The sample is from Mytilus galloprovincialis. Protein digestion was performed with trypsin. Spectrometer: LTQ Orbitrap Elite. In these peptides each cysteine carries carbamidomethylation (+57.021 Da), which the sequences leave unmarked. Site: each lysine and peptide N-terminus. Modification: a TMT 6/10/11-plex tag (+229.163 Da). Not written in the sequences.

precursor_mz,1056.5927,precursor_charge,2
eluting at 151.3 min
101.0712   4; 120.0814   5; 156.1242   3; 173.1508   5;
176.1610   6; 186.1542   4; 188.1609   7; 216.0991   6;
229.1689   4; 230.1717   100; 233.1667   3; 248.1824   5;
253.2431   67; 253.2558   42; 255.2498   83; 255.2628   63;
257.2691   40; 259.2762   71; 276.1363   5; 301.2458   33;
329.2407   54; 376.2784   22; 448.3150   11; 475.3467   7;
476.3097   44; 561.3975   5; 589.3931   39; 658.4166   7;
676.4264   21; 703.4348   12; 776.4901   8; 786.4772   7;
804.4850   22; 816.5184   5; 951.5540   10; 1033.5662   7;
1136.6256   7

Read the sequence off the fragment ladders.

For the precursor at m/z 1056.5927 in charge state 2+, the neutral mass is 2111.171 Da.

y series, C-terminal end first, starting from the mass of water plus a proton (19.018):
y1 376.2784: +357.2606 = K(+229.16)
y2 475.3467: +99.0683 = V
y4 703.4348: +228.0881 = a mass that would fit M + P, or N + N
y5 816.5184: +113.0836 = L/I
y7 1033.5662: +217.0478 = a mass that would fit C(+57.02) + G
Delta (MH+ - last y): 1078.61 = a gap that this step does not resolve

b ions, from the N-terminus, starting at a proton (1.007):
b1 329.2407: +328.2334 = V with the terminal +229.16
b2 476.3097: +147.0690 = F
b3 589.3931: +113.0834 = L/I
b4 676.4264: +87.0333 = S
b5 804.4850: +128.0586 = Q
b6 951.5540: +147.0690 = F
b8 1136.6256: +185.0716 = a mass that would fit A + N, or G + Q

Given the precursor mass, the b ion at 951.5540 and the y ion at 1033.5662 break bonds that are 128.07 apart: Q
Given the precursor mass, the b ion at 1136.6256 and the y ion at 1033.5662 break bonds that are 57.01 apart: G
Given the precursor mass, the b ion at 1136.6256 and the y ion at 816.5184 break bonds that are 160.04 apart: C(+57.02)

These singly charged ions give only part of the sequence: VFLSQFQGCL(228.0881 Da)VK. Leu and Ile weigh the same, so both are written L.

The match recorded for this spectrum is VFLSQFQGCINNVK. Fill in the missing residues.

228.0881: NN, 228.086 by calculation
Total: 2111.160 Da calculated, 2111.171 Da from the precursor.

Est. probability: 0.99
Peak assignments:
imm(Q)	101.0712
imm(F)	120.0814
intact tag	230.1717
a(1)	301.2458
b(1)	329.2407
y(1)	376.2784
a(2)	448.3150
y(2)	475.3467
b(2)	476.3097
a(3)	561.3975
b(3)	589.3931
b(4)-H2O	658.4166
b(4)	676.4264
y(4)	703.4348
a(5)	776.4901
b(5)-H2O	786.4772
b(5)	804.4850
y(5)	816.5184
b(6)	951.5540
y(7)	1033.5662
b(8)	1136.6256